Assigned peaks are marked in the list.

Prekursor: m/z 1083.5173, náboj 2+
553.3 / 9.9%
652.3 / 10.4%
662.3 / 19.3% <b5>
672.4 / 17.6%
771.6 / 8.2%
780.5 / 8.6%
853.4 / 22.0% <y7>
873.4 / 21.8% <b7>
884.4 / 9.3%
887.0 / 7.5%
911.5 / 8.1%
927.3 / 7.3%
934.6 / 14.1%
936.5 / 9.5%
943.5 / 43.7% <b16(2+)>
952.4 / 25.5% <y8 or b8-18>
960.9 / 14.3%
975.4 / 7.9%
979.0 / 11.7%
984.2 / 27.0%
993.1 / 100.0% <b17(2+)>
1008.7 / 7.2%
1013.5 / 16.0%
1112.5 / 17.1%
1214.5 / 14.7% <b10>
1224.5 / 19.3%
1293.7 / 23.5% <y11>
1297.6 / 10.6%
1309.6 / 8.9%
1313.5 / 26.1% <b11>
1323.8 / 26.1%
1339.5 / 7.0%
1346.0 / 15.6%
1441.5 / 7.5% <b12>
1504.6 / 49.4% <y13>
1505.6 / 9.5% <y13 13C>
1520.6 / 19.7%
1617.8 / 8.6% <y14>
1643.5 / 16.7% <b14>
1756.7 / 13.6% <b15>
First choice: LM[Oxidation]QC[Carbamidomethyl]LPNPEDVKMALEVY (prob. 99%)
Modifications: oxidation on M2 and carbamidomethylation on C4; Molecular formula: C94H152N22O30S3; Monoisotopic mass: 2165.0207 Da; Matched intensity: 56%; Backbone bonds with an ion: 10 of 17; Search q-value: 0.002; Source protein: C4b-binding protein alpha chain (C4BPA, P04003); Measured neutral mass: 2165.020 Da; Termini: one end was not made by the enzyme

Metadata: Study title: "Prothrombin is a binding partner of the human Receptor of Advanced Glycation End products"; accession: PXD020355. The sample was taken from Homo sapiens. The sample: material: plasma; extract: pull-down eluate, SDS-PAGE gel band, trypsin and chymotrypsin in-gel digest; fraction: gel spot 14. The sample was digested using chymotrypsin. Instrument: LTQ Orbitrap (fragmentation by CID). Fragment m/z values are accurate only to about 0.5.